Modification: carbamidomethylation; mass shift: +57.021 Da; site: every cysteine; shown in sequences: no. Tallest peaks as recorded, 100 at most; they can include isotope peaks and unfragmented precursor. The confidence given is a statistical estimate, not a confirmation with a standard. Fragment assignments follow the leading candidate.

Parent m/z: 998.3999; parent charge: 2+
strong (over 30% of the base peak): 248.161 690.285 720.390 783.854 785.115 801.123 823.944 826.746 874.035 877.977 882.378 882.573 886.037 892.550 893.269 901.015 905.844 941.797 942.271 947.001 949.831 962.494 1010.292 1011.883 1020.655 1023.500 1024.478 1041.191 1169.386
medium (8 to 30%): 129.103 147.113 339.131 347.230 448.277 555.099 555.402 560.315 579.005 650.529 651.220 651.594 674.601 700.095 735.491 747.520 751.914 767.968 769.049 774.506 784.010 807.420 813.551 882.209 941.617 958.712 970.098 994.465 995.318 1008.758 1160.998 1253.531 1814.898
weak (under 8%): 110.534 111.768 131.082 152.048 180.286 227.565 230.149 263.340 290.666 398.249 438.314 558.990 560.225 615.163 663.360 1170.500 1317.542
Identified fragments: 248.161 -> y2+; 1023.500 -> y10+; 720.390 -> y7+; 807.420 -> y8+; 147.113 -> y1+; 448.277 -> y4+; 347.230 -> y3+; 129.103 -> y1-H2O+; 230.149 -> y2-H2O+
Assignment: ESGTSGCM[+15.9949]M[+15.9949]DTSGTNTVTK
Confidence: fairly high, 90%
Molecular formula: C74H126N22O36S3
Calculated mass: 1994.7867 Da
Explained intensity: 12%
Protein's organism: Trypanosoma brucei

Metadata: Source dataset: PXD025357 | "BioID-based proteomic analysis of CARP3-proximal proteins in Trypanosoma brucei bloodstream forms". The material is from Trypanosoma brucei. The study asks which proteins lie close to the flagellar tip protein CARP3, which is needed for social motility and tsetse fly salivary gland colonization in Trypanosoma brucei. Sample details: material: cells; time: bloodstream form. The proteins underwent trypsin digestion. Spectra were acquired on Q Exactive. Charge deconvolution was applied to those fragments whose charge was readable.